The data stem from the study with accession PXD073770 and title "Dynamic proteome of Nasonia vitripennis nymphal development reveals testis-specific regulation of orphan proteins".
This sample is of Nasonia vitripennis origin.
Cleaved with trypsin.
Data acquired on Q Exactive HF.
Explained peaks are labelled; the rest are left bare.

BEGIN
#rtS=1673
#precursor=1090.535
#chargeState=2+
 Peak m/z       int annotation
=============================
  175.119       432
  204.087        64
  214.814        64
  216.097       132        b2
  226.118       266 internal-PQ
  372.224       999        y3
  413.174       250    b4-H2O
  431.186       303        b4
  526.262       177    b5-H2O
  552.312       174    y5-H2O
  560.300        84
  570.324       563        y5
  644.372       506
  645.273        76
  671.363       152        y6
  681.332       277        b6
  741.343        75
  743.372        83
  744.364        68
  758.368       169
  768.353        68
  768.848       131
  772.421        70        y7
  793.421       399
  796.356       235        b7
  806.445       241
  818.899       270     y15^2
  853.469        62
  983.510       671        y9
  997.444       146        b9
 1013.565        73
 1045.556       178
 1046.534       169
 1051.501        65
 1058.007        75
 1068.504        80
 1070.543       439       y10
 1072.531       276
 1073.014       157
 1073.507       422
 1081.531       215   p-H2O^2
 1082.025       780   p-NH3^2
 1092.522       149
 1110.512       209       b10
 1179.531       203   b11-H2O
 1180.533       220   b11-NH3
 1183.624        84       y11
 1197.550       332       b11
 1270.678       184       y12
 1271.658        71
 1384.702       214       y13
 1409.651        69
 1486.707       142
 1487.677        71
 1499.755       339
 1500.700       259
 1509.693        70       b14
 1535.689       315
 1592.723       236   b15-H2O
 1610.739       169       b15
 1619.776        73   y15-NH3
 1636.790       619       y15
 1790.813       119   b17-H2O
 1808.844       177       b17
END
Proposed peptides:
- NTNTIHDNSLSPNTTPTPQK, firm
Formula: C90H146N28O35
Bonds covered: 13 of 19
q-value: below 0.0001
Order taken from the database: N1-T2, N3-T4, P12-N13, P16-T17, P18-K20